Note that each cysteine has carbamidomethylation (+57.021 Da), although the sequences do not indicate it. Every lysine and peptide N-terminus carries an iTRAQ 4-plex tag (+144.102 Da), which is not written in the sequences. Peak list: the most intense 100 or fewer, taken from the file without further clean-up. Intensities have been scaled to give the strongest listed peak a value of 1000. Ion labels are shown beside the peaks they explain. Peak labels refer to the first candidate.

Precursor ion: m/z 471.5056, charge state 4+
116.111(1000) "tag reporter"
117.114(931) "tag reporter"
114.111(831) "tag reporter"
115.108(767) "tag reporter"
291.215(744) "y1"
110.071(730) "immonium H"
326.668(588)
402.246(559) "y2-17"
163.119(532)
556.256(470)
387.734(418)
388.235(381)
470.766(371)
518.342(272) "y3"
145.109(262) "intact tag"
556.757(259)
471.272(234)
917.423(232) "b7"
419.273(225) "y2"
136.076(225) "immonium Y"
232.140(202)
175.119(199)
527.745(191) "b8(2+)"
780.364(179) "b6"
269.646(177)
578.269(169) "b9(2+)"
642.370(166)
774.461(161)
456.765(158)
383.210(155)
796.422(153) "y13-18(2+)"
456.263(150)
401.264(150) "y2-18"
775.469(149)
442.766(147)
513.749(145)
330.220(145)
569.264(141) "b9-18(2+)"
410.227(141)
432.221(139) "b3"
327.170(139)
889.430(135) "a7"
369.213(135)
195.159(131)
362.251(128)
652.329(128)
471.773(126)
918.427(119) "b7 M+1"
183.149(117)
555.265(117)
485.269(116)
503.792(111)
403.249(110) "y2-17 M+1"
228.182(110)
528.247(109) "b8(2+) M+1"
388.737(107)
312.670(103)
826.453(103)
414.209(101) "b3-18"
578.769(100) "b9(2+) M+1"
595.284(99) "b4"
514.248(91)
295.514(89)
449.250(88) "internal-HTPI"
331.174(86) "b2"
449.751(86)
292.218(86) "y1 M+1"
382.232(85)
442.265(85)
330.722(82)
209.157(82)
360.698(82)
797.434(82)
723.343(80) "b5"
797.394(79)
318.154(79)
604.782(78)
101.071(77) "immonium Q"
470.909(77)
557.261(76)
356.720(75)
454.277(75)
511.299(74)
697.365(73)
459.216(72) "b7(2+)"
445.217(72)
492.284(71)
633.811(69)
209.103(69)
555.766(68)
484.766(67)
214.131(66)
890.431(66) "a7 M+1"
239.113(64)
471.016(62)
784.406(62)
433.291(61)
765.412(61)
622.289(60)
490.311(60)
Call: EGTYQGHHTPIVQK [near certain]
Monoisotopic mass: 1881.9941 Da; Matched intensity: 50%; Bond coverage: 11 of 13; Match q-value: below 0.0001; Observed mass: 1881.993 Da; Residues the ladder does not order: E1-G2, P10-I11

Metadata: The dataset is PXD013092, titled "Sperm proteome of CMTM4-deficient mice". The sample derives from Mus musculus. The sample: material: sperm; itraq mix: Cmtm4 knockout and wild type. Cleavage enzyme: trypsin. Acquired on Q Exactive.